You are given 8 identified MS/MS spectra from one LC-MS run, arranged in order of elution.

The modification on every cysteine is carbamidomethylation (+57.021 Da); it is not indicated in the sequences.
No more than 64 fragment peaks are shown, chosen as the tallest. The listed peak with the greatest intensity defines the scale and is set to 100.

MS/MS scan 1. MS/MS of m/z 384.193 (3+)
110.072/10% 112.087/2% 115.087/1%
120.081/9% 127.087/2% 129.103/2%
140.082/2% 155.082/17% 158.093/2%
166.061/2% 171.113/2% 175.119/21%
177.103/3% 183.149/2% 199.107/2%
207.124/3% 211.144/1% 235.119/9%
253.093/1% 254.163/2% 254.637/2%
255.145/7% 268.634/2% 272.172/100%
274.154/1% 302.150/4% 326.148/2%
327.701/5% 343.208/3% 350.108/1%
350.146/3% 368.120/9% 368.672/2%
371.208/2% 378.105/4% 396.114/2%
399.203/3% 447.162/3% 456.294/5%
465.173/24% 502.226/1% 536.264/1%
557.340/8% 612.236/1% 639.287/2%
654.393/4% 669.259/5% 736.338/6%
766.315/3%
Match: IPGFPHDDPR
Est. probability: 0.99
Close rivals: -
Chemical formula: C52H75N15O15
Matched peaks:
* 175.12 = y1
* 272.17 = y2
* 502.23 = y4
* 639.29 = y5
* 736.34 = y6
* 368.67 = y6 2+
* 211.14 = b2
* 158.09 = y1-NH3
* 254.16 = y2-H2O
* 255.15 = y2-NH3
* 183.15 = a2
* 127.09 = int. PG-CO
* 155.08 = int. PG
* 207.12 = int. PH-CO
* 235.12 = int. PH
* 253.09 = int. HD
* 302.15 = int. PGF
* 350.15 = int. PHD
* 368.12 = int. HDD
* 399.20 = int. PGFP
* 465.17 = int. PHDD
* 536.26 = int. PGFPH
* 110.07 = imm H
* 112.09 = imm R-NH3
* 120.08 = imm F

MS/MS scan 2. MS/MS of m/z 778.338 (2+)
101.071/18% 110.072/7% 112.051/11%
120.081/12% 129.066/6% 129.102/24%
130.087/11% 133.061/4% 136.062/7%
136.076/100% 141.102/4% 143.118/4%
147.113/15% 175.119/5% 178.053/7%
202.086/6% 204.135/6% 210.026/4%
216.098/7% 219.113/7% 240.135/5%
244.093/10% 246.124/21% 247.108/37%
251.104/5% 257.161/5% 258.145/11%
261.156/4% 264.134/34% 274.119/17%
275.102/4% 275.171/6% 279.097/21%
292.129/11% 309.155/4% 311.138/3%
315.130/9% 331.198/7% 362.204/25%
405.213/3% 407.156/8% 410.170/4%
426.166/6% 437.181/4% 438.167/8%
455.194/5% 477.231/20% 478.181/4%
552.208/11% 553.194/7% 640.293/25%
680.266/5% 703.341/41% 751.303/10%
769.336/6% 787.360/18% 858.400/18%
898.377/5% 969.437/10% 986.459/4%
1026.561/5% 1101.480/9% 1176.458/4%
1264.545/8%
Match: QYYDQAFYDSQK
Est. probability: 0.99
Close rivals: -
Chemical formula: C71H94N16O24
Matched peaks:
* 147.11 = y1
* 275.17 = y2
* 362.20 = y3
* 477.23 = y4
* 640.29 = y5
* 787.36 = y6
* 858.40 = y7
* 986.46 = y8
* 1101.48 = y9
* 1264.55 = y10
* 292.13 = b2
* 455.19 = b3
* 129.10 = y1-H2O
* 130.09 = y1-NH3
* 257.16 = y2-H2O
* 258.15 = y2-NH3
* 969.44 = y8-NH3
* 274.12 = b2-H2O
* 275.10 = b2-NH3
* 437.18 = b3-H2O
* 438.17 = b3-NH3
* 552.21 = b4-H2O
* 553.19 = b4-NH3
* 680.27 = b5-H2O
* 751.30 = b6-H2O
* 898.38 = b7-H2O
* 1176.46 = b9-H2O
* 101.07 = a1
* 264.13 = a2
* 769.34 = parent-H2O 2+
* 216.10 = int. SQ
* 219.11 = int. AF
* 244.09 = int. DQ
* 251.10 = int. YD-CO
* 279.10 = int. YD
* 311.14 = int. FY
* 315.13 = int. DQA
* 407.16 = int. YDQ
* 426.17 = int. FYD
* 120.08 = imm F
* 136.08 = imm Y

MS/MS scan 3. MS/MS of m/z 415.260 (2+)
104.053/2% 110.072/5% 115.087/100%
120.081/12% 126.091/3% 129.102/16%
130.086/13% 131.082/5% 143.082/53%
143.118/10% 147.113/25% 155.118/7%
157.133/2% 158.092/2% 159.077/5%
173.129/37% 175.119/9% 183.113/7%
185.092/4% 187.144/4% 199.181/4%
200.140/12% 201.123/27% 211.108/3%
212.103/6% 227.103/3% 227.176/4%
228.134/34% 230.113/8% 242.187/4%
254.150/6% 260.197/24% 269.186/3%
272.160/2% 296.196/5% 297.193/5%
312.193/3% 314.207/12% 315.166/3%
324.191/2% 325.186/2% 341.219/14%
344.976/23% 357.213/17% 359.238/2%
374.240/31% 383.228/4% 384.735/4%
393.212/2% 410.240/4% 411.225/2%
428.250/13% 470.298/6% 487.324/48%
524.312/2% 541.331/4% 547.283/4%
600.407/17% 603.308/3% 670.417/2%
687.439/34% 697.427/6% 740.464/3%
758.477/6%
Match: AASLLNLK
Est. probability: 0.99
Close rivals: -
Chemical formula: C37H68N10O11
Matched peaks:
* 147.11 = y1
* 260.20 = y2
* 374.24 = y3
* 487.32 = y4
* 600.41 = y5
* 687.44 = y6
* 758.48 = y7
* 143.08 = b2
* 230.11 = b3
* 129.10 = y1-H2O
* 130.09 = y1-NH3
* 242.19 = y2-H2O
* 357.21 = y3-NH3
* 470.30 = y4-NH3
* 670.42 = y6-NH3
* 740.46 = y7-H2O
* 212.10 = b3-H2O
* 325.19 = b4-H2O
* 115.09 = a2
* 131.08 = int. AS-CO
* 159.08 = int. AS
* 173.13 = int. SL-CO
* 183.11 = int. SL-H2O
* 199.18 = int. LL-CO
* 200.14 = int. LN-CO
* 201.12 = int. SL
* 227.18 = int. LL
* 228.13 = int. LN
* 254.15 = int. ASL-H2O
* 272.16 = int. ASL
* 296.20 = int. SLL-H2O
* 314.21 = int. SLL
* 341.22 = int. LLN
* 428.25 = int. SLLN

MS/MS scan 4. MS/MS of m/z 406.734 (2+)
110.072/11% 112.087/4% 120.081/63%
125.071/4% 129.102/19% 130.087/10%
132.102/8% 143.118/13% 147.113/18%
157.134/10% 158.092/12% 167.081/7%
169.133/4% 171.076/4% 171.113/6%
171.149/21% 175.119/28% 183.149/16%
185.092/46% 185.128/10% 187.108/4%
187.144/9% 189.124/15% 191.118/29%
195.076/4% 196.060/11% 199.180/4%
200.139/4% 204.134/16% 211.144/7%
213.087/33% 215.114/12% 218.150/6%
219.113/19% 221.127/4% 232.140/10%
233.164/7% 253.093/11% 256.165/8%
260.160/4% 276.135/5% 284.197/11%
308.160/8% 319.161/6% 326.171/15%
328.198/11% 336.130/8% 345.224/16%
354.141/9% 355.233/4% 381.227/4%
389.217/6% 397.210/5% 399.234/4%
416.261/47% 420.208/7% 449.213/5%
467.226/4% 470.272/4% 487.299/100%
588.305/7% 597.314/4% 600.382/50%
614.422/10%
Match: DPLAALGR
Est. probability: 0.99
Close rivals: -
Chemical formula: C35H61N11O11
Matched peaks:
* 175.12 = y1
* 232.14 = y2
* 345.22 = y3
* 416.26 = y4
* 487.30 = y5
* 600.38 = y6
* 213.09 = b2
* 326.17 = b3
* 397.21 = b4
* 158.09 = y1-NH3
* 215.11 = y2-NH3
* 328.20 = y3-NH3
* 399.23 = y4-NH3
* 470.27 = y5-NH3
* 195.08 = b2-H2O
* 308.16 = b3-H2O
* 185.09 = a2
* 143.12 = int. LG-CO
* 157.13 = int. LA-CO
* 171.11 = int. LG
* 183.15 = int. PL-CO
* 185.13 = int. LA
* 211.14 = int. PL
* 256.17 = int. LAA
* 112.09 = imm R-NH3
Another precursor seems to contribute: DHTLFALTDGK/3 at m/z 406.54, with y1 147.11, y2 204.13, b2 253.09, y3 319.16, b3 354.14, y4 420.21, b4 467.23

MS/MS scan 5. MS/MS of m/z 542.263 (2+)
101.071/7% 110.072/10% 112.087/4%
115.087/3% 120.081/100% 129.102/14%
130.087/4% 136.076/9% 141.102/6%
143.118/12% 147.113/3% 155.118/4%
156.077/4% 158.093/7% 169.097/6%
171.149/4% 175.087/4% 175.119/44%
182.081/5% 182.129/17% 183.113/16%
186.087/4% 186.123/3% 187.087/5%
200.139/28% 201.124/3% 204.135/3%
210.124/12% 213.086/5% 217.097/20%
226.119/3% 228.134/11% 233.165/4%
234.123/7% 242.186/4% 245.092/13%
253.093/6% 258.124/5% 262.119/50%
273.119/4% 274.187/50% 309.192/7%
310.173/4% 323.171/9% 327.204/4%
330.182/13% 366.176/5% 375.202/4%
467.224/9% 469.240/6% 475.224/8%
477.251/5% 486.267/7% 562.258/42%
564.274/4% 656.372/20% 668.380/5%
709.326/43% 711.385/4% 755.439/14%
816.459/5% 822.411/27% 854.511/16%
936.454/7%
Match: FNLFSNADR
Est. probability: 0.99
Close rivals: -
Chemical formula: C48H70N14O15
Matched peaks:
* 175.12 = y1
* 475.22 = y4
* 562.26 = y5
* 709.33 = y6
* 822.41 = y7
* 936.45 = y8
* 262.12 = b2
* 375.20 = b3
* 158.09 = y1-NH3
* 273.12 = y2-NH3
* 245.09 = b2-NH3
* 234.12 = a2
* 186.09 = int. NA
* 112.09 = imm R-NH3
* 120.08 = imm F
Another precursor seems to contribute: QVVVGLPDVR/2 at m/z 541.32, with b2 228.13, y2 274.19, b3 327.20, y4 486.27, y6 656.37, y7 755.44, y8 854.51

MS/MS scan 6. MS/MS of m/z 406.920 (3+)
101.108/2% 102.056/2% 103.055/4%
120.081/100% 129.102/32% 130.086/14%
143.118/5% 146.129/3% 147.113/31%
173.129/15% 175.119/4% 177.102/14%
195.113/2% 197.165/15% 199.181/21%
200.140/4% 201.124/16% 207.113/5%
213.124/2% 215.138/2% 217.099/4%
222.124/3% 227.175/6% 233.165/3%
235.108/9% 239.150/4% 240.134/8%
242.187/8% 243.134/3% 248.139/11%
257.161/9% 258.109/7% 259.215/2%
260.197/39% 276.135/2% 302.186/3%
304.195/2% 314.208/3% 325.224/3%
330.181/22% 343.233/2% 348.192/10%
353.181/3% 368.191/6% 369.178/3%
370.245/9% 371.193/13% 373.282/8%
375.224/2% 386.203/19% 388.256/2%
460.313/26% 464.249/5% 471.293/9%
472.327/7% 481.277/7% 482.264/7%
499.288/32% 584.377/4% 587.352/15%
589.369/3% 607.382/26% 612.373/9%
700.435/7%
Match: KQELIFSILK
Est. probability: 0.99
Close rivals: -
Chemical formula: C58H99N13O15
Matched peaks:
* 147.11 = y1
* 260.20 = y2
* 373.28 = y3
* 460.31 = y4
* 607.38 = y5
* 304.20 = y5 2+
* 257.16 = b2
* 386.20 = b3
* 499.29 = b4
* 612.37 = b5
* 129.10 = y1-H2O
* 130.09 = y1-NH3
* 242.19 = y2-H2O
* 589.37 = y5-H2O
* 239.15 = b2-H2O
* 240.13 = b2-NH3
* 120.08 = b2-H2O 2+
* 368.19 = b3-H2O
* 369.18 = b3-NH3
* 481.28 = b4-H2O
* 482.26 = b4-NH3
* 101.11 = a1
* 471.29 = a4
* 584.38 = a5
* 173.13 = int. SI-CO
* 199.18 = int. LI-CO
* 201.12 = int. SI
* 207.11 = int. FS-CO
* 215.14 = int. EL-CO
* 217.10 = int. FS-H2O
* 227.18 = int. LI
* 235.11 = int. FS
* 243.13 = int. EL
* 258.11 = int. QE
* 314.21 = int. SIL
* 330.18 = int. IFS-H2O
* 348.19 = int. IFS
* 353.18 = int. QEL-H2O
* 371.19 = int. QEL
* 102.06 = imm E

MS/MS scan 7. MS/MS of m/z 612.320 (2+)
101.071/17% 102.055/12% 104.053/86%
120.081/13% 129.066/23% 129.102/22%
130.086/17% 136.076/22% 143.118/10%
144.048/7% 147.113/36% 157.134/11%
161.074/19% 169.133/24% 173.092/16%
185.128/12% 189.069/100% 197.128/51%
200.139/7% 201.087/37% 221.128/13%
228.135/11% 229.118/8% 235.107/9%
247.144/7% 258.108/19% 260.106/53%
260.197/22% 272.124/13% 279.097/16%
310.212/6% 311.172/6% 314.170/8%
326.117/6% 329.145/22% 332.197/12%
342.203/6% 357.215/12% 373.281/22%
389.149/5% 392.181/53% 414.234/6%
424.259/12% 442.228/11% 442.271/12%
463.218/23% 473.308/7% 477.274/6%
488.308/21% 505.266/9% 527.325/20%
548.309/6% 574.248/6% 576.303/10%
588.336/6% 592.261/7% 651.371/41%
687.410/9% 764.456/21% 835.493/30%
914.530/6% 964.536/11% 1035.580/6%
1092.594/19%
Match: MGAEAIYDLLK
Est. probability: 0.99
Close rivals: -
Chemical formula: C55H90N12O17S
Matched peaks:
* 147.11 = y1
* 260.20 = y2
* 373.28 = y3
* 488.31 = y4
* 651.37 = y5
* 764.46 = y6
* 835.49 = y7
* 964.54 = y8
* 1035.58 = y9
* 1092.59 = y10
* 189.07 = b2
* 260.11 = b3
* 389.15 = b4
* 129.10 = y1-H2O
* 130.09 = y1-NH3
* 161.07 = a2
* 101.07 = int. GA-CO
* 129.07 = int. GA
* 157.13 = int. AI-CO
* 173.09 = int. AE-CO
* 185.13 = int. AI
* 201.09 = int. AE
* 229.12 = int. DL
* 258.11 = int. GAE
* 272.12 = int. AEA
* 279.10 = int. YD
* 314.17 = int. EAI
* 329.15 = int. GAEA
* 342.20 = int. DLL
* 392.18 = int. IYD
* 463.22 = int. AIYD
* 505.27 = int. IYDL
* 102.06 = imm E
* 104.05 = imm M
* 136.08 = imm Y

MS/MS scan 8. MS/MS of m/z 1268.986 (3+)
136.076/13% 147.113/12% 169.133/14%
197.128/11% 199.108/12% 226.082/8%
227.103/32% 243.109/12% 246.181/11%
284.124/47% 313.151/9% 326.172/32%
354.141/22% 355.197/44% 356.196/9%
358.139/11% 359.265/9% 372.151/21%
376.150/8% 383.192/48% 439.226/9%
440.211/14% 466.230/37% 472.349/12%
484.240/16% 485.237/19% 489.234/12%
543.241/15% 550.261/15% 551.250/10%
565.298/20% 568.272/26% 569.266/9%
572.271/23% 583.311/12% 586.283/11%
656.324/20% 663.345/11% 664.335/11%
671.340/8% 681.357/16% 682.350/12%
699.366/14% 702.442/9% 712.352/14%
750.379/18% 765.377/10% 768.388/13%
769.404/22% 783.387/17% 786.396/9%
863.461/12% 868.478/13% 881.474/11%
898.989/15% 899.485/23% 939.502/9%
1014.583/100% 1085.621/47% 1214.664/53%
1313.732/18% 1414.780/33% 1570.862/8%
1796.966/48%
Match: ENQLTLSLGYSNPVEYTVPEGVTVEAPSQTELLVK
Est. probability: 0.99
Close rivals: -
Chemical formula: C169H270N40O59
Matched peaks:
* 147.11 = y1
* 246.18 = y2
* 359.27 = y3
* 472.35 = y4
* 702.44 = y6
* 1014.58 = y9
* 1085.62 = y10
* 1214.66 = y11
* 1313.73 = y12
* 1414.78 = y13
* 1570.86 = y15
* 1796.97 = y17
* 898.99 = y17 2+
* 372.15 = b3
* 485.24 = b4
* 586.28 = b5
* 699.37 = b6
* 786.40 = b7
* 899.49 = b8
* 226.08 = b2-H2O
* 354.14 = b3-H2O
* 568.27 = b5-H2O
* 681.36 = b6-H2O
* 768.39 = b7-H2O
* 881.47 = b8-H2O
* 169.13 = int. PV-CO
* 197.13 = int. PV
* 199.11 = int. PE-CO
* 227.10 = int. PE
* 243.11 = int. NQ
* 284.12 = int. PEG
* 313.15 = int. PSQ
* 326.17 = int. PVE
* 383.19 = int. VPEG
* 440.21 = int. NPVE
* 484.24 = int. PEGVT
* 489.23 = int. PVEY
* 543.24 = int. PSQTE
* 583.31 = int. PEGVTV
* 656.32 = int. PSQTEL
* 136.08 = imm Y

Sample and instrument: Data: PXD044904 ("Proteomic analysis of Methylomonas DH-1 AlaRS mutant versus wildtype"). Sample from Methylomonas sp. The study asks why a single-point mutation (L219M) in alanyl-tRNA synthetase raises lactate tolerance in the methanotroph Methylomonas sp. DH-1. Whole-cell proteomes of strains carrying wild-type AlaRS or AlaRS L219M were compared under normal growth and lactate stress. Cell lysate proteins (100 µg) in TEAB reduced with DTT, alkylated with IAA, trypsin-digested, desalted on Oasis HLB; nanoLC on PepMap C18 50 cm, 130 min gradient; Q Exactive Plus positive mode, data-dependent top 12. Recorded for this sample: strain: DH-1; material: cells; medium: nitrate mineral salts medium with 20% methane. Protease for the digest: trypsin. Spectra were acquired by HCD fragmentation; the instrument was Q Exactive Plus.